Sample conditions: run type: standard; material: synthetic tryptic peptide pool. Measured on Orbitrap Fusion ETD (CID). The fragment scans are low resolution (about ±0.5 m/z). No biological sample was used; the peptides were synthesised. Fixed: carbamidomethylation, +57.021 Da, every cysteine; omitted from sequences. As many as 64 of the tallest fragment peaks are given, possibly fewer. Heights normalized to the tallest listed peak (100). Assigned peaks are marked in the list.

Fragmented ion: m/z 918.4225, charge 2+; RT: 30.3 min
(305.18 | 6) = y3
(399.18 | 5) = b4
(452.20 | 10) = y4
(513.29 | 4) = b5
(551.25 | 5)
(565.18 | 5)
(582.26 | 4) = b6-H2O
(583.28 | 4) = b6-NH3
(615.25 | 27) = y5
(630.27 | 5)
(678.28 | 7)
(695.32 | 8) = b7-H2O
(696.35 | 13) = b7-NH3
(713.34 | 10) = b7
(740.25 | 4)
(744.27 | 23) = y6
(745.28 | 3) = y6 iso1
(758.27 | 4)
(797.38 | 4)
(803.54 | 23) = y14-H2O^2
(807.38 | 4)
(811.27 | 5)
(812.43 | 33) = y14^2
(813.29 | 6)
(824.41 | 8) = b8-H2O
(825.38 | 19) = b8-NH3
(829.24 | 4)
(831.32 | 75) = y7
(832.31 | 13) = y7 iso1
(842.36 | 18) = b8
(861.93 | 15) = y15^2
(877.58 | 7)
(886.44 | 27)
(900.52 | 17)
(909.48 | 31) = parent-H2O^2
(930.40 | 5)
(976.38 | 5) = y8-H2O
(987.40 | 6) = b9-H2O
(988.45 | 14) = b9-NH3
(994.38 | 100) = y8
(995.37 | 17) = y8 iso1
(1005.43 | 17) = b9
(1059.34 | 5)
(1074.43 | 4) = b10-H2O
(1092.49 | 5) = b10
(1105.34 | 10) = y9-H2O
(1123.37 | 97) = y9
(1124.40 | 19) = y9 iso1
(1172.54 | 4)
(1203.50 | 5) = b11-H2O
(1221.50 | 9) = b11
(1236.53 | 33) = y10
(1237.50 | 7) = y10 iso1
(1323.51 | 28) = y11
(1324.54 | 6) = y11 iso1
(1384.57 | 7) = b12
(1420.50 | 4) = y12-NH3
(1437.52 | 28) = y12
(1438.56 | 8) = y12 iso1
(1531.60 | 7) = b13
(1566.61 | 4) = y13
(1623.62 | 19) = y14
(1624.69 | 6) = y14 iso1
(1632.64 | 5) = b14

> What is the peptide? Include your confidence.
IVGENSLEYSEYM(+15.99)TGK [secure]